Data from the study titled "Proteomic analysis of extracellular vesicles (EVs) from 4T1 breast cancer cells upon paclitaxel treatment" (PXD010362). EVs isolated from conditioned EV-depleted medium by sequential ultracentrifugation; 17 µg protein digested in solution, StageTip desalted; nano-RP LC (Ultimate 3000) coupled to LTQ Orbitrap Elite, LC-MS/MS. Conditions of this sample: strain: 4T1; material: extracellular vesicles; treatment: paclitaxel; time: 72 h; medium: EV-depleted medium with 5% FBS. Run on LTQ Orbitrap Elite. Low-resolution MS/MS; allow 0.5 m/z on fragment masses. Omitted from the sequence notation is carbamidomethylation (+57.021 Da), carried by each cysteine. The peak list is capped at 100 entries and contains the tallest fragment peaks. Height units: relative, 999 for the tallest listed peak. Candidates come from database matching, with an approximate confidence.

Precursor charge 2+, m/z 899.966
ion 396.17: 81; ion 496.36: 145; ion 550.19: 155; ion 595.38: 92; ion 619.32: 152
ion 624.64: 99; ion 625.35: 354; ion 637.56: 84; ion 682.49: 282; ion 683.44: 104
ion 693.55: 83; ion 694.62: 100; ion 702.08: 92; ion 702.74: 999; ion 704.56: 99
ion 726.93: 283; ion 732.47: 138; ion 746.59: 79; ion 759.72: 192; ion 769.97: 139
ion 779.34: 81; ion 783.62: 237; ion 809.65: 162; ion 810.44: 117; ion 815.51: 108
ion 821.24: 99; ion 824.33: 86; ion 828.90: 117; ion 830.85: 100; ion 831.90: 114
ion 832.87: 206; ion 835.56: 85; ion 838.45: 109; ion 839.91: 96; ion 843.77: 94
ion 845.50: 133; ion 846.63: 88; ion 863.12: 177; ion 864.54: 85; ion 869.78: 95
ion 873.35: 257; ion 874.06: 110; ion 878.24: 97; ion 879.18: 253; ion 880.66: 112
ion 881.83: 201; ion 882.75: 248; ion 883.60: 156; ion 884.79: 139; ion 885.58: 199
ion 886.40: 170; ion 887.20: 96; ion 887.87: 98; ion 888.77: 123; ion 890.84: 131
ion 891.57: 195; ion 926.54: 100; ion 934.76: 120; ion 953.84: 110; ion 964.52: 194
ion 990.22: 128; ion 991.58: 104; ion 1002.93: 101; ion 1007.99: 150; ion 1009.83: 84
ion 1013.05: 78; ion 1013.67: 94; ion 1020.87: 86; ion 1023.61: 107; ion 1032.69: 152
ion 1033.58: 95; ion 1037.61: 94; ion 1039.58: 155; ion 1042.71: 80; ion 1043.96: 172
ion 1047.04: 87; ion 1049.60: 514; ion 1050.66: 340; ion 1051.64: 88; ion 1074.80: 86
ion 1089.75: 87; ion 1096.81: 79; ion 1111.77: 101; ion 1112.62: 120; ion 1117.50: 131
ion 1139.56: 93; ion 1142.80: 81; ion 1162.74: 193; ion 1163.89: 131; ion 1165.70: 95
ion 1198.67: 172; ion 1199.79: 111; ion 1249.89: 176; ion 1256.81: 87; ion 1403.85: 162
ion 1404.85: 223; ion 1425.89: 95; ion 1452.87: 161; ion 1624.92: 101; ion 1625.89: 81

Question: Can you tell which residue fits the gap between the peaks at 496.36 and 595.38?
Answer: Difference 99.02, in line with valine (V) (residue mass 99.07).

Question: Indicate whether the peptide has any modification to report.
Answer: Yes. Mods: dehydration on the N-terminus.

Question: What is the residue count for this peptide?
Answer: 17 residues.

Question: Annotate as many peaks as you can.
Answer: y4 (496.36); y5 (595.38); y6 (682.49); y7 (845.50); y9 (1049.60); y10 (1162.74); y11 (1249.89); y11(2+) (625.35); y13 (1403.85); y13(2+) (702.74); y14(2+) (759.72); b4 (396.17); b16 (1624.92); y8-17 (885.58); b7-18 (619.32); b8-18 (732.47); y6 M+1 (683.44); y7 M+1 (846.63); y9 M+1 (1050.66); y10 M+1 (1163.89); b16 M+1 (1625.89)

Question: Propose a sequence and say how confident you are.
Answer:
1. (-h2o)-EAVNPGSLFGYSVALHR: 99%

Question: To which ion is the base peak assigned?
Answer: The annotation at m/z 702.74 is y13(2+), which stands for the last 13 residues (PGSLFGYSVALHR), charge 2+.

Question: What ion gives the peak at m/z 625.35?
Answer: The signal at m/z 625.35 corresponds to y11(2+), namely the last 11 residues (SLFGYSVALHR), charge 2+.

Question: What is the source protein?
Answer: Integrin alpha-3 (Itga3, Q62470), residues 44 to 60.